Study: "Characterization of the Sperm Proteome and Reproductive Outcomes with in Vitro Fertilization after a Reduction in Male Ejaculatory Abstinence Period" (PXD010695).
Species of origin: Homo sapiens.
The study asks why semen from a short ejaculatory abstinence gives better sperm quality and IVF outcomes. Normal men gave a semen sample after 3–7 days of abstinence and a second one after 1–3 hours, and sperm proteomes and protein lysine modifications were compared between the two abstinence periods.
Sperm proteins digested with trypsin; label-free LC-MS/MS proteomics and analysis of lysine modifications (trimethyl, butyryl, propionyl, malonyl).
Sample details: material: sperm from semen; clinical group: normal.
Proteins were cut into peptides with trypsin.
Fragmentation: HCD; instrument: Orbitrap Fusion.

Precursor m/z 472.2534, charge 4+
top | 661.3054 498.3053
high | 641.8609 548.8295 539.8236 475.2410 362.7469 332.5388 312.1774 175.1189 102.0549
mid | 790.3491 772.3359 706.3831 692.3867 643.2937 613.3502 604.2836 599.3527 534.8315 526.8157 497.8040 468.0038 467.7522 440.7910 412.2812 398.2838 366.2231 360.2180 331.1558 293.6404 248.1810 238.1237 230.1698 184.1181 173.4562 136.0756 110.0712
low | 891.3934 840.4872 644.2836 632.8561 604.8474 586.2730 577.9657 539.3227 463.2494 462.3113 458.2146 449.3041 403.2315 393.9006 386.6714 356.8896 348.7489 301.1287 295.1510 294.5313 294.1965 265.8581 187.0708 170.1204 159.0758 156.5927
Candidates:
* (+229.16)-HK(+229.16)VGDTEGEYHR, high
Chemical formula: C76[13C]8H130N22[15N]2O25 | Theoretical neutral mass: 1884.9848 Da | Precursor mass error: -0.2 ppm | Cleavages seen: 11 of 11 | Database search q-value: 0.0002
Explained peaks:
- b5^2+, 498.3053
- y5, 661.3054
- y3, 475.2410
- b2^2+, 362.7469
- y1, 175.1189
- b6^2+, 548.8295
- y2, 312.1774
- b6-H2O^2+, 539.8236
- Imm-E, 102.0549
- b5^3+, 332.5388
- b8^2+, 641.8609
- b7^2+, 613.3502
- Imm-Y, 136.0756
- b3^2+, 412.2812
- b9^2+, 706.3831
- cleaved tag, 230.1698
- Imm-H, 110.0712
- y6, 790.3491
- y4, 604.2836
- y3^2+, 238.1237
- b4^2+, 440.7910
- y5^2+, 331.1558
- b1^2+, 184.1181
- y6-H2O, 772.3359
- parent-H2O^4+ isotope, 468.0038
- y4-H2O^2+, 293.6404
- y5-H2O, 643.2937
- parent-H2O^4+, 467.7522
- b6^3+, 366.2231
- y6-H2O^2+, 386.6714
- y2^2+, 156.5927
- y2-NH3, 295.1510
- internal YH, 301.1287
- y5-NH3, 644.2836
- internal EG-CO, 159.0758
- b8-H2O^2+, 632.8561
- internal EG, 187.0708
- y4-H2O, 586.2730
- y3-NH3, 458.2146
- y7, 891.3934
- b4^3+ isotope, 294.5313
- b4^3+, 294.1965